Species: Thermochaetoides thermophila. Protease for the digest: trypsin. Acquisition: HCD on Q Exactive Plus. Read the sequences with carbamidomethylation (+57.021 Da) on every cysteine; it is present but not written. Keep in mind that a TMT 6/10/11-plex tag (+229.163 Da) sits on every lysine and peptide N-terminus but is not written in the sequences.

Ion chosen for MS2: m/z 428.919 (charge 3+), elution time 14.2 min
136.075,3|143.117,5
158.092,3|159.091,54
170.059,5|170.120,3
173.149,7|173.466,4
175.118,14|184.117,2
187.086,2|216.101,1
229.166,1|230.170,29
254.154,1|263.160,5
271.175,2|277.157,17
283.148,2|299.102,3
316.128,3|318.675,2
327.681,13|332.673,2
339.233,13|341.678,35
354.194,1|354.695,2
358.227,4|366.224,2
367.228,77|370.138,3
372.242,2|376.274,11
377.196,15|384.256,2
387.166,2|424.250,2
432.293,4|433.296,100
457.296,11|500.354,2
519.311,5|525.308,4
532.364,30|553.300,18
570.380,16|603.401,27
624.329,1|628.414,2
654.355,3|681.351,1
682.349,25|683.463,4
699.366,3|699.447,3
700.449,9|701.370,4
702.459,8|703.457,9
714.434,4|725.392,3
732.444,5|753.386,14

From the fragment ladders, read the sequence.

The neutral mass of the precursor (m/z 428.919, 3+) is 1283.735 Da.

Here is the y series, read from the C-terminus and starting from water plus a proton (19.018):
y1 376.274: +357.256 = K(+229.16)
y2 433.296: +57.022 = G
y3 532.364: +99.068 = V
y4 603.401: +71.037 = A
y5 732.444: +129.043 = E
Interval from the last y ion to the full peptide (MH+): 552.30 = perhaps H + W, after taking off the terminal +229.16 (order unknown)

Reading the b ions from the N-terminus, with a proton (1.007) as the start:
b1 367.228: +366.221 = H with the terminal +229.16
b3 682.349: +315.121 = perhaps E + W (order unknown)
b4 753.386: +71.037 = A
From the final b ion to the whole peptide (MH+ minus water): 513.35 = perhaps K(+229.16) + R (order unknown)

Joining the ladders at b 367.228 and y 732.444: 186.08 = W

The spectrum matches HWEAVGK, whose calculated mass is 1283.739 Da.

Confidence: firm, 99%
Assigned peaks: 433.296 is y2 | 367.228 is b1 | 159.091 is imm. W | 341.678 is b3++ | 532.364 is y3 | 230.170 is intact tag | 603.401 is y4 | 682.349 is b3 | 277.157 is b2++ | 377.196 is b4++ | 753.386 is b4 | 339.233 is a1 | 376.274 is y1 | 732.444 is y5 | 525.308 is a2 | 714.434 is y5-H2O | 725.392 is a4 | 654.355 is a3 | 316.128 is internal WE | 184.117 is b1++ | 332.673 is b3-H2O++ | 387.166 is internal WEA